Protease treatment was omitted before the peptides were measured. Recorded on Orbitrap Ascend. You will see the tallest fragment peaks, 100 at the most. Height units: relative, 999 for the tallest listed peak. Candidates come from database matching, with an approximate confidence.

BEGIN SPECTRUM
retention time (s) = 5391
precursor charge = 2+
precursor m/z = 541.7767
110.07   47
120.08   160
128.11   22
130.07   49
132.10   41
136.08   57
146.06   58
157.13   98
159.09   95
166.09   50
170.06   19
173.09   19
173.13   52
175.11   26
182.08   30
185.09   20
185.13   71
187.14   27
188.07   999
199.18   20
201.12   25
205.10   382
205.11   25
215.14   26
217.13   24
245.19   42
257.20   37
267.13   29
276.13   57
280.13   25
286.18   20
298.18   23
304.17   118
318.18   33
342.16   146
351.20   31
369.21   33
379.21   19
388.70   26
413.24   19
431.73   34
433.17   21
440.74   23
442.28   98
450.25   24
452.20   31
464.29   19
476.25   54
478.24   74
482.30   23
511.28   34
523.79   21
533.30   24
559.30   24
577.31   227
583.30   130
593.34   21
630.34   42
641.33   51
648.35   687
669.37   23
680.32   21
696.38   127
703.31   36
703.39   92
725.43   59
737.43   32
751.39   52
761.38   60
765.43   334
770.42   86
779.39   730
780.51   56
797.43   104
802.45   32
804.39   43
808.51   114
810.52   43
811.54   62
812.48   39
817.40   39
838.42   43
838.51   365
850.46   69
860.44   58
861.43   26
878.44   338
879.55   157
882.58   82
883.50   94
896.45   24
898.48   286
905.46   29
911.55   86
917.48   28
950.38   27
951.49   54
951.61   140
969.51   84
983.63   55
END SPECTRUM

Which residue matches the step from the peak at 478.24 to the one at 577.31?
They sit 99.07 apart, and that matches valine (V) (residue mass 99.07).

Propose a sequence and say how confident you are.
HSGPVVAMVW 99%

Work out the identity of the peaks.
y1 (205.10) | y2 (304.17) | b5 (478.24) | b6 (577.31) | b7 (648.35) | b8 (779.39) | b6-H2O (559.30) | b7-H2O (630.34) | b8-H2O (761.38) | b9-H2O (860.44) | a5 (450.25) | a8 (751.39) | imm H (110.07) | imm W (159.09)
Likely also present: LATTILQHW (2+), giving b2 (185.13) | b3 (286.18) | y2 (342.16) | y4 (583.30) | y5 (696.38) | y6 (797.43) | y7 (898.48) | y8 (969.51)